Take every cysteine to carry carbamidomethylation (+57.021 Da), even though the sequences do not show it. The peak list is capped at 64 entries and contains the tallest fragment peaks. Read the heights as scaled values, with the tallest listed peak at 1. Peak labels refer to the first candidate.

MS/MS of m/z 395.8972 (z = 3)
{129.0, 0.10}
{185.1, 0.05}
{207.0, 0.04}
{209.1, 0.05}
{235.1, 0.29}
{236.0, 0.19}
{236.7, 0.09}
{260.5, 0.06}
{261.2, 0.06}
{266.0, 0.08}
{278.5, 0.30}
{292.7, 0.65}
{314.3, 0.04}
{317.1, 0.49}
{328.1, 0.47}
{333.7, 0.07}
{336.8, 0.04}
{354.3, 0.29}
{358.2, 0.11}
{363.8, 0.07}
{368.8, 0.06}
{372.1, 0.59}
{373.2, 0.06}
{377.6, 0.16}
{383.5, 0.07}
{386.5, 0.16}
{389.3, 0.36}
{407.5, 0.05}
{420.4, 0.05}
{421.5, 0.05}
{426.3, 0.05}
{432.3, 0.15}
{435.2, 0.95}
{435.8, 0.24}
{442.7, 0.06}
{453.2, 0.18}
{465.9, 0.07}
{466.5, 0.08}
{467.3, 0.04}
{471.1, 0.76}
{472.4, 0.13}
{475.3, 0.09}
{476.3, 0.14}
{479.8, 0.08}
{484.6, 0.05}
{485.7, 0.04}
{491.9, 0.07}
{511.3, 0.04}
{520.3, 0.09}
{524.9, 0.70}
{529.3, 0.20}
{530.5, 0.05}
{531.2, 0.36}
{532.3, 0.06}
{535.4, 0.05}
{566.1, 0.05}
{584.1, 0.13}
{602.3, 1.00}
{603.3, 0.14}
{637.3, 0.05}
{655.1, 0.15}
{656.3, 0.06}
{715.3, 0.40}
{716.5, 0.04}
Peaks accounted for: y3 317.1; y4 432.3; y5 531.2; y5^2+ 266.0; y6 602.3; y7 715.3; y7^2+ 358.2; y9^2+ 476.3; y10^2+ 524.9; b2 235.1; b3 372.1; b4 471.1; b5 584.1; b5^2+ 292.7; b6 655.1; b6^2+ 328.1; b7^2+ 377.6; b8^2+ 435.2; b10^2+ 520.3; y1-H2O 129.0; b4-H2O 453.2; b3 isotope 373.2; y5 isotope 532.3; y6 isotope 603.3; y7 isotope 716.5
Putative peptide: HPHVLAVDLGK
Match confidence: 99%
Mods: none
Chemical formula: C54H88N16O14
Calculated monoisotopic mass: 1184.6666 Da
Precursor error: +2.7 ppm
Bonds covered: 9 of 10
Protein: beta-galactosidase (Amuc_0824, B2UQC2)
Precursor neutral mass: 1184.670 Da

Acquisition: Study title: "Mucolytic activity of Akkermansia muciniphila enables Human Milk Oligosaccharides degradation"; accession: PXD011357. Taxonomy: Akkermansia muciniphila ATCC BAA-835. Recorded for this sample: strain: Muc T (ATCC BAA-835); material: cells; genotype: wild type; medium: basal medium with 0.5% purified mucin; time: 15 h. Proteolysis was carried out with trypsin. The fragmentation method was CID, and the measurements were made on LTQ Orbitrap. Fragment masses are of low resolution, good to about 0.5 m/z.